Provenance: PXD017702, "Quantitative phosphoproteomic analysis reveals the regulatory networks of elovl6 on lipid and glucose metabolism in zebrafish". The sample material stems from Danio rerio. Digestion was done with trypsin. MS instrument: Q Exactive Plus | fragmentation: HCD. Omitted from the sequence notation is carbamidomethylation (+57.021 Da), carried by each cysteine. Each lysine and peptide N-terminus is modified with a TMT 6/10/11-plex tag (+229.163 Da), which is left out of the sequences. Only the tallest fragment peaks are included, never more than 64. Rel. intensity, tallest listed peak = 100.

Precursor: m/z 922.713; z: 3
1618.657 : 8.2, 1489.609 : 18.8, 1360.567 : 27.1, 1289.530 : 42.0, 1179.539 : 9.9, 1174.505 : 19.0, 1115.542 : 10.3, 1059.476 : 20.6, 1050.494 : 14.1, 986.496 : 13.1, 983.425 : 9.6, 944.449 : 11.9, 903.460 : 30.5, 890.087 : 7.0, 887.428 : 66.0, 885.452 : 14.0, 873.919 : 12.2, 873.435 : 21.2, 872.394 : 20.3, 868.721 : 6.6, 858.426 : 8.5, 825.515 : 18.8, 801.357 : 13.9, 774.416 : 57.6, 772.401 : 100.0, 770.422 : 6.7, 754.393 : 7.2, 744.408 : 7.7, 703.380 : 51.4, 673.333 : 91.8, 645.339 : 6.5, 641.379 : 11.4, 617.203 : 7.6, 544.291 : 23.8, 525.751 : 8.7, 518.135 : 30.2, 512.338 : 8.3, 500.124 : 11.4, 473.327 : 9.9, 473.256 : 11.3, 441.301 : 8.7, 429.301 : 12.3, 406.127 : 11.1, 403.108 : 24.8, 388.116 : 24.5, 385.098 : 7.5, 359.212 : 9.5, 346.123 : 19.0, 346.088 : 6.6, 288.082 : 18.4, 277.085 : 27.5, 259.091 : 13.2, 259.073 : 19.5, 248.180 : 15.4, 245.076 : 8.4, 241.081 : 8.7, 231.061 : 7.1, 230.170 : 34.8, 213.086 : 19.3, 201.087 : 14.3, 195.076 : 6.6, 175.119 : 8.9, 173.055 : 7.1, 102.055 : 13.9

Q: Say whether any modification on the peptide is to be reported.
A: Yes, it is modified: oxidation on M14 and phosphorylation on T18.

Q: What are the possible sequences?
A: ENAEVDGDDDAEEM[Oxidation]EAKT[Phospho]ED (high, 99%)

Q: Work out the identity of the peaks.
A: y4 (801.357); y5 (872.394); b1 (359.212); b2 (473.256); b3 (544.291); b4 (673.333); b5 (772.401); b6 (887.428); b7 (944.449); b8 (1059.476); b9 (1174.505); b10 (1289.530); b11 (1360.567); b12 (1489.609); b13 (1618.657); y2-H2O (245.076); y3-H3PO4 (346.123); y4-H3PO4 (703.380); y5-H3PO4 (774.416); y6-H3PO4 (903.460); y6-H2O (983.425); y7-H3PO4 (1050.494); y7-H3PO4++ (525.751); y8-H3PO4 (1179.539); b5-H2O (754.393); a4 (645.339); a5 (744.408); internal DG (173.055); internal AE (201.087); internal DD (231.061); internal EE-H2O (241.081); internal EM[Oxidation]-H2O (259.073); internal EE (259.091); internal EM[Oxidation] (277.085); internal DGD (288.082); internal DDD (346.088); internal EEM[Oxidation]-H2O (388.116); internal DGDD (403.108); internal EEM[Oxidation] (406.127); internal AK (429.301); Imm-E (102.055); tag ion (230.170)